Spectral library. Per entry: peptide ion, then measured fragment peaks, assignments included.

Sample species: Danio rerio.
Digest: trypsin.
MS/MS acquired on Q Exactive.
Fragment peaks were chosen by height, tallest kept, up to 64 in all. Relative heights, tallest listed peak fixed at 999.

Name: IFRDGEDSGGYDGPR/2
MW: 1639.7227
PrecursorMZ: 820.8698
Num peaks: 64
120.081 195 imm. F
129.066 50
129.102 247
130.086 68
147.112 153
171.113 66
175.119 160 y1+
204.134 176
226.155 57
233.166 103 a2+
235.075 49
244.093 54
244.166 76
255.146 73 y2-NH3+
258.109 156
259.093 52
261.158 167 b2+
273.159 84
308.089 101
312.165 55 y3-NH3+
318.181 414
319.158 195
322.187 65
325.188 84
329.193 999 y3+
332.198 60
353.181 89
371.191 72
372.188 55
390.198 245
431.264 163
447.223 135
486.292 118
502.304 54
503.282 180
532.289 78 b4+
545.329 304
573.327 61
618.276 70
650.352 177
691.342 62
692.357 341
693.370 93
718.354 54 b6+
757.422 51
802.459 86
803.447 59
808.359 295 y8+
811.356 55
811.853 217
833.378 351 b7+
923.385 75 y9+
945.456 103
948.494 63
949.494 64
985.493 59
1109.433 85
1120.517 51
1170.597 189
1224.476 96 y12+
1240.572 52
1253.559 72
1312.544 637 b12+
1369.573 66 b13+
Chance of being right: 99%